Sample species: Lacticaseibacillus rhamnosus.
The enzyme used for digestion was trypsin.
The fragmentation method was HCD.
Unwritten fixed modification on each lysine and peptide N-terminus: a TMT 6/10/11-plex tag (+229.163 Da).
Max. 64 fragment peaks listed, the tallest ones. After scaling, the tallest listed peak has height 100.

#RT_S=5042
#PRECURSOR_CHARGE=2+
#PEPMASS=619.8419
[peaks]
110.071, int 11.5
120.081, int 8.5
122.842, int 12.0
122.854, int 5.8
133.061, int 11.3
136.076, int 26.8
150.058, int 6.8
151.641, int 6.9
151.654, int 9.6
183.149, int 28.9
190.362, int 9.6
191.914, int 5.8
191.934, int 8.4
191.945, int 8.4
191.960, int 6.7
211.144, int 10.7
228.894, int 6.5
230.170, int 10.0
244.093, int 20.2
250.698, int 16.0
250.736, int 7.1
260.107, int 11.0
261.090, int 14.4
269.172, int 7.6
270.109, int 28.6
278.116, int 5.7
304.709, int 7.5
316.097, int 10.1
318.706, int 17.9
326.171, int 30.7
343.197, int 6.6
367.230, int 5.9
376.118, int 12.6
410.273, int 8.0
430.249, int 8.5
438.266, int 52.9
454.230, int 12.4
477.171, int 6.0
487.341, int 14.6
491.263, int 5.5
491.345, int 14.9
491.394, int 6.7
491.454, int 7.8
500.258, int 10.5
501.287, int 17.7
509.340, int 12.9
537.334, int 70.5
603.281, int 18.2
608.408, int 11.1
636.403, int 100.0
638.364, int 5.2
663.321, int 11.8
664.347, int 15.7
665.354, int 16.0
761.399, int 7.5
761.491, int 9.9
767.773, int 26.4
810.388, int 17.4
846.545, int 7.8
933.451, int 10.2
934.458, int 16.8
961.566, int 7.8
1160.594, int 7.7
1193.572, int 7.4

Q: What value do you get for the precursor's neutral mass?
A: M = (m/z − 1.00728) × 2 = 1237.669 Da.

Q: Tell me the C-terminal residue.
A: Methionine, M.

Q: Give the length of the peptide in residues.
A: It has 9 residues.

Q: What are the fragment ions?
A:
150.058	y1 +M
278.116	y2 +Q
603.281	y5 +PID
438.266	b2 +AH
537.334	b3 +V
636.403	b4 +V
318.706	b4 2+
367.230	b5 2+ +P
846.545	b6 +I
961.566	b7 +D
260.107	y2-H2O
261.090	y2-NH3
376.118	y3-NH3
410.273	a2
509.340	a3
608.408	a4
326.171	internal-PID
454.230	internal-PIDQ
110.071	imm(H)
230.170	cleaved tag

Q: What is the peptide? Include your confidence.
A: AHVVPIDQM
Probability: 0.99

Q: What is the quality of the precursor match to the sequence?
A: Calculation gives m/z 619.8419, hence an error of +0.1 ppm.